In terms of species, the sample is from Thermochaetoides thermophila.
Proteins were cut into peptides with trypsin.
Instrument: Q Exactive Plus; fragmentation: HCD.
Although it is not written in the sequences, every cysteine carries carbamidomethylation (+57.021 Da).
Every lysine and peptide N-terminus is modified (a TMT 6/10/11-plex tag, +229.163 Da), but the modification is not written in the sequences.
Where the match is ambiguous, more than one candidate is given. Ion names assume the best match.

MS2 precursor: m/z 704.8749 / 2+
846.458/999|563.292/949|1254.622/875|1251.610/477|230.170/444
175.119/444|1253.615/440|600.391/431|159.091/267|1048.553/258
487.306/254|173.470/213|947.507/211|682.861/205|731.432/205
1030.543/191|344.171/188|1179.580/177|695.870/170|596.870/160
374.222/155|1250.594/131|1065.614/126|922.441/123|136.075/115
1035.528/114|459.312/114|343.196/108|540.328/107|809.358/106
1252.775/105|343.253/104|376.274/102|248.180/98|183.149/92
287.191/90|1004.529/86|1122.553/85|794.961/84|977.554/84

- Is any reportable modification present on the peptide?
  Nope.

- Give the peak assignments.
  y1 +R 175.119; y4 +TTW 563.292; y6 +MD 809.358; y7 +I 922.441; y8 +L 1035.528; y9 +S 1122.553; b1 +G 287.191; b2 +S 374.222; b3 +L 487.306; b4 +I 600.391; b5 +M 731.432; b6 +D 846.458; b7 +T 947.507; b8 +T 1048.553; y2-NH3 344.171; b8-H2O 1030.543; a3 459.312; precursor-H2O++ 695.870; imm. W 159.091; intact tag 230.170

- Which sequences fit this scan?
  GSLIMDTTWR (almost certain)

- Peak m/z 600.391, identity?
  m/z 600.391 is assigned as b4, that is, the first 4 residues (GSLI), charge 1+.